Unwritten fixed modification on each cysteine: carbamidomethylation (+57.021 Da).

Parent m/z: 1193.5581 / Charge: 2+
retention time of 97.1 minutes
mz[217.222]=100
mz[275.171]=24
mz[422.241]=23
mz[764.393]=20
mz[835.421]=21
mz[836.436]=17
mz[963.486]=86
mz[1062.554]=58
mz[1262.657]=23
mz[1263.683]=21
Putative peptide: EVGTNDEDTYSIVGAAGADVFAGK - 90%
Modifications: none | Precursor mass error: +1.9 ppm | Matched intensity: 65% | Bonds covered: 7 of 23 | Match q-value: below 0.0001 | Protein match: Transcription elongation factor GreA (greA, Q8DSP7) | Organism: Streptococcus mutans
Peak labels: 275.171 (y3); 422.241 (y4); 764.393 (y8); 835.421 (y9); 963.486 (y11); 1062.554 (y12); 1262.657 (y14)

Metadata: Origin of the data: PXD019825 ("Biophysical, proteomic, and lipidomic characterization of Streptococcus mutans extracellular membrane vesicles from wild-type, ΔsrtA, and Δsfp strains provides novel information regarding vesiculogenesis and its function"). Sample origin: Streptococcus mutans serotype C. Conditions of this sample: material: cytoplasmic membrane; medium: Terleckyj defined medium; genotype: sfp deletion. The peptides come from proteins digested with trypsin. Instrument used: Q Exactive HF.